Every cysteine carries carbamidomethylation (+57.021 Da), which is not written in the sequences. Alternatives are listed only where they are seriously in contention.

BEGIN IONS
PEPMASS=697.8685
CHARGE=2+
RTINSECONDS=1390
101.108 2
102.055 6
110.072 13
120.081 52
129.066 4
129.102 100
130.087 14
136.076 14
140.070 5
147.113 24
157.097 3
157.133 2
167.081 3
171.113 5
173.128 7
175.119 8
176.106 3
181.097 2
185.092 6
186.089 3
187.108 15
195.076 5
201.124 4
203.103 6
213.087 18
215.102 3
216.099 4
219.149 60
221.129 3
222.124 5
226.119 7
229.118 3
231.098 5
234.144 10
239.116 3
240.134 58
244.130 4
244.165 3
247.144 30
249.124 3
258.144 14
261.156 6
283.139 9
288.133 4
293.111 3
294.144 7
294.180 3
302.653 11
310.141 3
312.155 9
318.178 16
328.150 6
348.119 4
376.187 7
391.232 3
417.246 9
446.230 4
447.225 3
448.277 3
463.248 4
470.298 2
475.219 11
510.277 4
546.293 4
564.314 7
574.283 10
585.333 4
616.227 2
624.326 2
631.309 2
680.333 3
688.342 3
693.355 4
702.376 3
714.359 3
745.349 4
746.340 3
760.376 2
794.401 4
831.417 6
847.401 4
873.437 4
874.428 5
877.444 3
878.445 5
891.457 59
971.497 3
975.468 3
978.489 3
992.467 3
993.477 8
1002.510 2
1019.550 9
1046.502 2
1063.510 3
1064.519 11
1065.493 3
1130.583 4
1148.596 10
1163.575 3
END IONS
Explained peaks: 147.113 (y1 +K) | 261.156 (y2 +N) | 318.178 (y3 +G) | 417.246 (y4 +V) | 564.314 (y5 +F) | 693.355 (y6 +E) | 794.401 (y7 +T) | 891.457 (y8 +P) | 446.230 (y8^2) | 1019.550 (y9 +K) | 510.277 (y9^2) | 1148.596 (y10 +E) | 624.326 (y11^2 +V) | 247.144 (b2 +FV) | 376.187 (b3 +E) | 702.376 (b6 +KPT) | 831.417 (b7 +E) | 978.489 (b8 +F) | 129.102 (y1-18) | 130.087 (y1-17) | 244.130 (y2-17) | 873.437 (y8-18) | 874.428 (y8-17) | 1002.510 (y9-17) | 1130.583 (y10-18) | 219.149 (a2) | 310.141 (int. PTE-18) | 328.150 (int. PTE) | 475.219 (int. PTEF) | 574.283 (int. PTEFV) | 631.309 (int. PTEFVG) | 101.108 (K immonium) | 102.055 (E immonium) | 120.081 (F immonium)
Peptide: FVEKPTEFVGNK
Match confidence: firm, 99%
Modified residues: none
Molecular formula: C65H99N15O19
Mass error: -1.2 ppm
Bond coverage: 11 of 11
From protein: mannose-1-phosphate guanylyltransferase (EmuJ_001172900, A0A068XTX0)
Position in protein: 162-173
Species: Echinococcus multilocularis

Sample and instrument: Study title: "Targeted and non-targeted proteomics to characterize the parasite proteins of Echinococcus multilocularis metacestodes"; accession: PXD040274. The sample was obtained from Echinococcus multilocularis. Sample conditions: material: metacestode vesicle tissue; method: nanoLC C18, Q Exactive, data-dependent label-free. Cleavage enzyme: trypsin. Dissociation method: HCD.